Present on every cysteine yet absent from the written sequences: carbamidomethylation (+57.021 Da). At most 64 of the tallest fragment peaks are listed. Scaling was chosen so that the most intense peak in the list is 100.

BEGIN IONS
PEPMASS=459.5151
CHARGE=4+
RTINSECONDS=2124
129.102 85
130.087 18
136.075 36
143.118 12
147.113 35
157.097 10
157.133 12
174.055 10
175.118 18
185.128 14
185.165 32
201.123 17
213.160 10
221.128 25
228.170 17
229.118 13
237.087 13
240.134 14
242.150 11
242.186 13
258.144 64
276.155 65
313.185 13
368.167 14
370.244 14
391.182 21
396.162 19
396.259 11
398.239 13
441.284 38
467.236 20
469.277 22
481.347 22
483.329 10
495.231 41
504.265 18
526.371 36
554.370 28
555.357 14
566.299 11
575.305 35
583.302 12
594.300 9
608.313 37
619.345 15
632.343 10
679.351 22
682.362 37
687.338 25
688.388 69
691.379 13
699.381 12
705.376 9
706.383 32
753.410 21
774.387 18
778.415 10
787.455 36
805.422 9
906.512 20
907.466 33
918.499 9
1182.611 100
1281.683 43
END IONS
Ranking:
  IKQLAVGSNHVLALDEK, 99%
Calculated mass: 1834.0312 Da
Backbone bonds with an ion: 12 of 16
From protein: RCC1-like domain-containing protein (SMACR_00722, A0A8S9A1E7)
Residues: 368-384
Protein's organism: Sordaria macrospora
Observed mass: 1834.031 Da
Annotation:
m/z 1182.611: y11+
m/z 129.102: y1-H2O+
m/z 688.388: y6+
m/z 276.155: y2+
m/z 258.144: y2-H2O+
m/z 1281.683: y12+
m/z 441.284: internal KQLA
m/z 526.371: a5+
m/z 787.455: y7+
m/z 575.305: y5+
m/z 147.113: y1+
m/z 554.370: b5+
m/z 391.182: y3+
m/z 906.512: y8-H2O+
m/z 396.162: internal GSNH
m/z 504.265: y4+
m/z 130.087: y1-NH3+
m/z 370.244: b3+
m/z 242.186: b2+
m/z 313.185: internal QLA
m/z 583.302: y11-NH3++
m/z 483.329: b4+
m/z 632.343: y12-H2O++

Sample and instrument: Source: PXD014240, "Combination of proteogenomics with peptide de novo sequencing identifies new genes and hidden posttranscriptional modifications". The biological material was derived from Sordaria macrospora. Experimental condition: strain: R19027 (wild type); genotype: wild type; genome: PRJNA391581; material: mycelium; time: 7 days; medium: BMM liquid medium; method: trypsin digestion, pH 8. The digesting enzyme was trypsin.